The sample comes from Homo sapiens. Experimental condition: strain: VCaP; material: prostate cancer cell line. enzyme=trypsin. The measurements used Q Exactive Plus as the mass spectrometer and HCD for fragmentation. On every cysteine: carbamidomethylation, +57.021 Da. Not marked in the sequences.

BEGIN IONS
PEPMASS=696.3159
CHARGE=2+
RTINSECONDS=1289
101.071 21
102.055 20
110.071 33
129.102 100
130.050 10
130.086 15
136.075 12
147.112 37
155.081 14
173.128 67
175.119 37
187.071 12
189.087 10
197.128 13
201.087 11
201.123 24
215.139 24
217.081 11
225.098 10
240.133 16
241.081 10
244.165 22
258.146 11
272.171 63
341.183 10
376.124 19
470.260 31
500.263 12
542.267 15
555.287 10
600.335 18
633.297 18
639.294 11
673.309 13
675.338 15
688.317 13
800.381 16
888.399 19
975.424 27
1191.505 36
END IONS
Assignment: TVSESSQMTEHR, near certain, 99%
Elemental formula: C54H90N18O23S
Error: +1.8 ppm
Intensity explained: 35%
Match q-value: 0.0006
Organism: Homo sapiens
Stretches of unproven order: T1-V2, S3-E4, S6-Q7, T9-H11
Assignments: {"175.119": "y1", "542.267": "y4", "673.309": "y5", "888.399": "y7", "975.424": "y8", "1191.505": "y10", "201.123": "b2", "173.128": "a2", "101.071": "imm. Q", "102.055": "imm. E", "110.071": "imm. H"}